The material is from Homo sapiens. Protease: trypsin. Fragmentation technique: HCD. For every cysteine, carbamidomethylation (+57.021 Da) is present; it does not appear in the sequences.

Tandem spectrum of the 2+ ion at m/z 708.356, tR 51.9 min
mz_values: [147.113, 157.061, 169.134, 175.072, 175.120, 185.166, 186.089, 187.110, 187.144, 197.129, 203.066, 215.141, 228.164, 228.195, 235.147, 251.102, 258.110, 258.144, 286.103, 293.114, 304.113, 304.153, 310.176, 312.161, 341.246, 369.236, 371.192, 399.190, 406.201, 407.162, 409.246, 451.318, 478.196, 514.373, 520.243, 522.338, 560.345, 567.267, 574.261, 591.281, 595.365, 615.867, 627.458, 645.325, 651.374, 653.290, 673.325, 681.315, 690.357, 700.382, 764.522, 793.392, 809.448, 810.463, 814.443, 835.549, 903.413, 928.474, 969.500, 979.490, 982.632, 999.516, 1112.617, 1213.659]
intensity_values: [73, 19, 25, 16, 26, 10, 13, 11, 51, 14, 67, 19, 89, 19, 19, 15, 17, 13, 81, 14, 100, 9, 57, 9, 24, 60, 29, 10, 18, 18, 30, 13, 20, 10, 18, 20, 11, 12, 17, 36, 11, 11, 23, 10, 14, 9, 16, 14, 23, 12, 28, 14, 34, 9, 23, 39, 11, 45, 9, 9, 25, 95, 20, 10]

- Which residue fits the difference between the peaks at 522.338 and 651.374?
  The two peaks differ by 129.036; this matches glutamate (E), residue mass 129.043.

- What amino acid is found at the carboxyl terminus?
  Lysine (K).

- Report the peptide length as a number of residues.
  Residue count: 12.

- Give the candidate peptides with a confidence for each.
  1. SDTIANYELVYK (99%)

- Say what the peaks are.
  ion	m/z
y1	147.113
y2	310.176
y3	409.246
y4	522.338
y5	651.374
y6	814.443
y7	928.474
y8	999.516
y9	1112.617
y10	1213.659
b2	203.066
b3	304.113
b3-H2O	286.103
b4-H2O	399.190
a2	175.072
int. AN	186.089
int. TI-CO	187.144
int. TI-H2O	197.129
int. TI	215.141
int. YE	293.114
int. YEL	406.201
int. ANYE	478.196
int. NYEL	520.243